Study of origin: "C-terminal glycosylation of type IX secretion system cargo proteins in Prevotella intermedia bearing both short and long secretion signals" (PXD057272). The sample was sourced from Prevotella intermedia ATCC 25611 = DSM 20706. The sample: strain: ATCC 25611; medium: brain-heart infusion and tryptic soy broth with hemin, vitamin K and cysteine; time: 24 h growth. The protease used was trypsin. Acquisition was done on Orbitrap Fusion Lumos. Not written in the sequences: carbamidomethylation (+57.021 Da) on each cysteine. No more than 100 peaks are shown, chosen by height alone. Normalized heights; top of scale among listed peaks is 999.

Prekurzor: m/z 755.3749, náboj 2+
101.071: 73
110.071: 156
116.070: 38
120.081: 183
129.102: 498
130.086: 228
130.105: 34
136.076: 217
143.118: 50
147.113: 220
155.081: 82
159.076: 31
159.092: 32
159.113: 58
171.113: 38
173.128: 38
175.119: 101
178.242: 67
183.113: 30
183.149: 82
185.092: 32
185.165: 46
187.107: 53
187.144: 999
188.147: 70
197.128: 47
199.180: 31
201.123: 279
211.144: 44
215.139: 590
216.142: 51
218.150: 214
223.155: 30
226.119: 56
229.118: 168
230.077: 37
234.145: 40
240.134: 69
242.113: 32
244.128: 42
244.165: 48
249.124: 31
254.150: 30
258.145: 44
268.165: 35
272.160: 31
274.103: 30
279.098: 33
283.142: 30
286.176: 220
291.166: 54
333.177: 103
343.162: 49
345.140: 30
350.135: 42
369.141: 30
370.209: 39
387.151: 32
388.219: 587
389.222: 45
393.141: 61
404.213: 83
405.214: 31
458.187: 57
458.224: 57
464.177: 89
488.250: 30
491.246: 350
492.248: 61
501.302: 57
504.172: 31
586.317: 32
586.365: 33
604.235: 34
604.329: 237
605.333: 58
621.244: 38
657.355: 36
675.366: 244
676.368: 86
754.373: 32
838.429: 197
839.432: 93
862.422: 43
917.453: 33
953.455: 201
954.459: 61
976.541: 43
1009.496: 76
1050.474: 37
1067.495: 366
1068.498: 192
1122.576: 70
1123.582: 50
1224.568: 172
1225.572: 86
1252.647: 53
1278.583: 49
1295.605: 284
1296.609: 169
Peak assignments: none made
Best hit: unknown
Precursor neutral mass: 1508.735 Da